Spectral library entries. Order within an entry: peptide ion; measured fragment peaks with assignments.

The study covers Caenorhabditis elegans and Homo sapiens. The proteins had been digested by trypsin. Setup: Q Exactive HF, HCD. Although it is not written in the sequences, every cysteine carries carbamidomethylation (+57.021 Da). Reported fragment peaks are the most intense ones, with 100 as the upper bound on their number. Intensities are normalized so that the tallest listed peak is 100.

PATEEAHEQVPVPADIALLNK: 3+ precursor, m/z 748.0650
157.061(6%)
159.092(8%)
169.098(37%) = b2
169.134(41%) = internal VP-CO
171.113(8%)
173.129(52%)
175.120(14%)
183.113(7%)
183.149(9%)
185.129(8%) = internal IA
185.165(8%)
187.108(7%)
197.129(22%) = internal VP
199.181(7%)
200.139(7%) = internal QV-CO
201.124(24%) = internal DI-CO
211.144(7%)
215.139(9%)
218.151(8%)
226.120(11%)
228.134(9%) = internal QV
229.120(7%) = internal DI
233.165(6%)
243.136(7%)
244.093(11%)
244.166(8%) = y4^2
258.109(6%) = internal EQ
260.197(6%)
261.157(21%) = y2
270.146(6%) = b3
284.124(43%) = internal PAD
290.148(9%)
300.156(12%) = internal ADI
316.151(11%)
332.693(7%)
368.667(9%) = b7^2
369.217(11%)
372.151(7%)
374.239(13%) = y3
376.172(7%)
377.170(6%)
397.209(19%) = internal PADI
404.204(64%)
424.184(6%) = b8-H2O^2
433.188(26%) = b8^2
439.739(8%)
440.250(7%)
441.702(22%)
453.738(12%)
468.246(32%) = internal PADIA
477.785(38%) = y9^2
483.219(33%)
487.326(18%) = y4
488.212(22%) = b9-H2O^2
497.218(100%) = b9^2
523.749(8%)
524.242(8%)
532.756(24%)
537.748(10%) = b10-H2O^2
545.745(11%)
546.751(30%) = b10^2
553.336(9%)
558.364(15%) = y5
565.274(6%)
579.292(10%)
581.336(30%)
595.281(15%) = b11^2
599.271(8%) = b6
617.267(8%)
664.374(14%)
671.452(10%) = y6
694.424(13%)
697.290(7%)
725.495(13%)
736.323(11%) = b7
777.442(7%)
786.490(11%)
807.403(16%)
825.339(17%)
857.526(11%)
865.370(25%) = b8
878.438(7%) = b17^2
882.404(6%)
890.542(6%)
896.374(11%)
906.472(13%)
907.462(8%)
911.562(29%)
924.411(13%)
954.566(86%) = y9
993.429(42%) = b9
995.441(7%)
1041.477(11%)
1064.509(8%) = a10
1074.488(7%) = b10-H2O
1075.495(8%) = b10-H2O M+1
1092.500(61%) = b10
1112.496(8%)
1150.686(40%) = y11
1288.606(10%) = b12
How sure: 0.99

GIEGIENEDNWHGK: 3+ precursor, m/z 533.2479
110.072(17%) = immonium H
120.081(11%)
127.087(3%)
129.066(3%)
129.103(18%) = y1-H2O
130.065(3%)
130.087(11%) = y1-NH3
136.076(28%)
138.055(8%)
141.066(2%)
141.102(2%)
143.118(100%) = a2
147.113(18%) = y1
155.082(3%)
159.076(3%) = internal EG-CO
159.091(2%) = immonium W
159.113(5%)
169.061(6%) = internal EG-H2O
169.097(2%)
171.077(2%)
171.113(22%) = b2
173.092(2%)
173.129(3%)
175.119(9%)
181.061(3%)
183.113(3%)
185.092(2%)
186.124(3%) = y2-H2O
187.072(9%) = internal EG
187.107(3%) = y2-NH3
187.144(3%)
191.117(2%)
192.102(6%)
195.087(4%) = internal HG
197.129(2%)
199.071(2%)
199.181(4%)
200.104(2%)
200.139(3%)
201.123(9%)
202.053(2%)
204.135(15%) = y2
207.114(6%)
215.139(5%) = internal IE-CO
216.098(3%) = internal EN-CO
217.082(3%) = internal ED-CO
220.107(2%)
223.156(2%)
226.082(6%) = internal EN-H2O
229.118(2%)
235.109(3%)
237.131(6%)
240.134(2%)
243.133(4%) = internal IE
244.092(5%) = internal EN
245.077(4%) = internal ED
251.151(2%)
254.150(9%)
262.140(5%)
265.119(3%)
272.172(7%)
275.170(2%)
282.144(3%) = b3-H2O
300.156(3%) = b3
301.187(11%)
341.147(2%)
341.192(15%) = y3
355.222(2%)
362.135(3%)
368.173(4%)
375.224(4%)
380.145(3%)
390.197(2%)
444.295(2%)
474.267(4%)
500.216(3%) = y8^2
524.265(5%)
527.272(3%) = y4
555.732(5%) = y9-H2O^2
572.342(4%)
587.345(3%)
623.336(2%)
641.315(5%) = y5
646.337(3%)
731.400(4%)
733.375(4%)
736.363(2%)
756.342(8%) = y6
800.449(4%)
831.414(6%)
846.433(6%)
885.384(4%) = y7
901.508(3%)
902.476(2%)
982.402(3%) = y8-NH3
999.424(6%) = y8
1110.465(3%) = y9-H2O
1111.453(3%) = y9-NH3
1128.479(6%) = y9
1129.468(2%)
How sure: 0.99

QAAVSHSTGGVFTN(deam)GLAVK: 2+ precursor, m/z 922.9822
129.103(55%) = y1-H2O
130.087(41%) = y1-NH3
136.062(11%)
143.118(20%) = internal AV-CO
147.113(87%) = y1
152.057(18%)
155.082(17%)
171.112(12%) = internal AV
172.108(18%) = a2
182.093(17%) = b2-H2O
197.104(18%) = internal SH-CO
200.103(75%) = b2
207.089(10%) = internal SH-H2O
225.098(46%) = internal SH
229.118(12%)
240.098(15%)
242.150(30%) = internal AAV
246.182(77%) = y2
253.130(27%) = b3-H2O
254.112(21%) = b3-NH3
258.145(10%) = internal AVS
271.140(100%) = b3
274.103(19%) = internal TN(deam)G
317.218(66%) = y3
324.203(13%)
325.187(27%)
352.196(27%) = b4-H2O
353.184(14%) = b4-NH3
357.177(18%) = internal N(deam)GLA
370.209(20%) = b4
421.171(12%) = internal FTN(deam)G
430.302(11%) = y4
439.228(12%) = b5-H2O
440.214(18%) = b5-NH3
487.324(94%) = y5
549.279(23%)
559.261(20%)
562.782(11%) = b12-H2O^2
576.291(16%) = b6-H2O
577.271(21%) = b6-NH3
594.300(19%) = b6
602.349(17%) = y6
626.291(11%)
664.304(18%) = b7-NH3
671.317(13%) = b14-NH3^2
679.343(13%)
681.336(16%) = b7
685.847(10%) = y14-H2O^2
690.816(18%)
694.864(29%) = y14^2
699.331(54%) = b15-H2O^2
699.824(38%) = b15-NH3^2
703.399(20%) = y7
708.335(31%) = b15^2
729.368(16%) = y15-H2O^2
738.381(20%) = y15^2
741.868(11%)
747.342(14%)
755.335(15%)
755.871(11%) = b16-H2O^2
765.348(12%) = b8-NH3
782.381(14%) = b8
796.410(19%)
797.431(23%)
798.423(11%)
823.425(13%) = y17^2
850.471(30%) = y8
879.402(17%) = b10-NH3
902.390(12%)
905.470(27%)
905.959(15%)
913.983(46%) = parent-H2O^2
914.469(95%) = parent-NH3^2
977.488(10%) = b11-H2O
978.467(37%) = b11-NH3
995.490(22%) = b11
1006.539(10%)
1020.440(11%)
1046.459(11%)
1047.435(15%)
1048.446(39%)
1063.579(36%) = y11
1064.565(11%)
1125.534(19%) = b12-NH3
1142.553(10%) = b12
1164.621(47%) = y12
1230.575(15%)
1242.596(10%)
1251.650(64%) = y13
1313.604(13%)
1314.617(17%)
1329.634(13%)
1341.609(22%) = b14-NH3
1388.714(32%) = y14
1398.610(28%) = b15-NH3
1399.641(11%)
1415.652(14%) = b15
1475.751(46%) = y15
1582.741(12%) = b17-NH3
1599.766(10%) = b17
How sure: 0.99